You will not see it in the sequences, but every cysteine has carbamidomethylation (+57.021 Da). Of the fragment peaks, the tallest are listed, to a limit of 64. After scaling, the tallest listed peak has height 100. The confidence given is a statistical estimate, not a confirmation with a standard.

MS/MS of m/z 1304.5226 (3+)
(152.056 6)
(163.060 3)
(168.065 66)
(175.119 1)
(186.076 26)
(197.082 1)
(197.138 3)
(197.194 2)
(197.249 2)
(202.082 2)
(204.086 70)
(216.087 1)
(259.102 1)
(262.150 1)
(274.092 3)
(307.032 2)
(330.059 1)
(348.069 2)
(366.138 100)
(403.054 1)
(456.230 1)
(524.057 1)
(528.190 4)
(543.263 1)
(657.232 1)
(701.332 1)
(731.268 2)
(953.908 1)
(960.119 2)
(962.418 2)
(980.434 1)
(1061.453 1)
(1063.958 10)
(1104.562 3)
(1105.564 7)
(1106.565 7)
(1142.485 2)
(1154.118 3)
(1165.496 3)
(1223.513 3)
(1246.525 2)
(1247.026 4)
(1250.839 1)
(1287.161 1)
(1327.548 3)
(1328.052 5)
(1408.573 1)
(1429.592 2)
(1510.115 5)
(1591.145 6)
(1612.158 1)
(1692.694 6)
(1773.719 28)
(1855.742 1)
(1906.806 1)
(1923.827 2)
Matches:
* NSGLYTCQAN(+1987.71)NSASGHSR | fairly confident
Modifications: an N-glycan of composition HexNAc5Hex6 on N10
Chemical formula: C151H243N33O85S
Precursor mass error: +0.8 ppm
Matched intensity: 73%
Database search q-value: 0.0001
Measured neutral mass: 3910.546 Da
Marked peaks: 175.119 y1+, 262.150 y2+, 456.230 y4+, 543.263 y5+, 701.332 y7+, 202.082 b2+, 259.102 b3+, 1223.513 b11+, 168.065 HexNAc-2H2O oxonium, 186.076 HexNAc-H2O oxonium, 204.086 HexNAc oxonium, 366.138 HexHexNAc oxonium, 528.190 Hex2HexNAc oxonium, 962.418 Y0++, 1063.958 Y1++, 1165.496 Y2++, 1246.525 Y3++, 1327.548 Y4++, 1408.573 Y5++, 1923.827 Y0+, 1247.026 Y3++ isotope, 1328.052 Y4++ isotope

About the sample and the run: Peptides were produced with trypsin as the protease. How were the ions fragmented? By HCD.